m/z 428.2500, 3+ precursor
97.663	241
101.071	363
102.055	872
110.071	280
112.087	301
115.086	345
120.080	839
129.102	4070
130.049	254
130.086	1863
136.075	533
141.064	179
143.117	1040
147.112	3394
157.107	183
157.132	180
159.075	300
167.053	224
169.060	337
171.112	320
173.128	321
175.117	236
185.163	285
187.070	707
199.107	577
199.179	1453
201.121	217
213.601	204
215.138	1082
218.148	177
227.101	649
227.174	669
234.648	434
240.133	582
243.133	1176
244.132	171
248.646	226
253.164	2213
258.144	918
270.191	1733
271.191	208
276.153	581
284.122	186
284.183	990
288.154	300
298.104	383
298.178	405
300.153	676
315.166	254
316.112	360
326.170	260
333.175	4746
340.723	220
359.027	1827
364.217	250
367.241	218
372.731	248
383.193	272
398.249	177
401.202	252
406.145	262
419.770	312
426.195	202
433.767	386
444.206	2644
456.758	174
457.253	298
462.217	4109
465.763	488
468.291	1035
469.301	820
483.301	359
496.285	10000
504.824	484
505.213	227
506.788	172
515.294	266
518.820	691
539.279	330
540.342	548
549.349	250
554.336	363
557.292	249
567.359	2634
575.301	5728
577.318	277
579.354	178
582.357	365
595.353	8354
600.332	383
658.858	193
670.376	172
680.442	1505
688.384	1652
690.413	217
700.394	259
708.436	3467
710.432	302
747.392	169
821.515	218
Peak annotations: 147.112 y1; 276.153 y2; 333.175 y3; 462.217 y4; 575.301 y5; 288.154 y5++; 688.384 y6; 270.191 b2; 367.241 b3; 496.285 b4; 248.646 b4++; 595.353 b5; 298.178 b5++; 708.436 b6; 821.515 b7; 129.102 y1-H2O; 130.086 y1-NH3; 258.144 y2-H2O; 315.166 y3-H2O; 444.206 y4-H2O; 557.292 y5-H2O; 670.376 y6-H2O; 253.164 b2-NH3; 175.117 b3-H2O++; 240.133 b4-NH3++; 468.291 a4; 567.359 a5; 680.442 a6; 159.075 int. EG-CO; 169.060 int. EG-H2O; 187.070 int. EG; 199.107 int. PE-CO; 199.179 int. LL-CO; 215.138 int. LE-CO; 227.101 int. PE; 227.174 int. LL; 243.133 int. LE; 298.104 int. EGQ[Deamidated]-H2O; 300.153 int. LEG; 316.112 int. EGQ[Deamidated]; 326.170 int. PEV; 102.055 Imm-E; 112.087 Imm-R-NH3
Proposed peptide: LRPEVLLEGQ[Deamidated]K 99%
Modifications: deamidation on Q10; Formula: C57H99N15O18; Theoretical neutral mass: 1281.7293 Da; Explained intensity: 78%; Backbone bonds with an ion: 9 of 10; Precursor neutral mass: 1281.728 Da

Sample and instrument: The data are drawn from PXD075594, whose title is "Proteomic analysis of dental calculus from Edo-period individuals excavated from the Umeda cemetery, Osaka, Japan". Sample details: organism: Homo sapiens; material: dental calculus (archaeological). For digestion, trypsin was used. Data were collected with HCD fragmentation on Q Exactive Plus.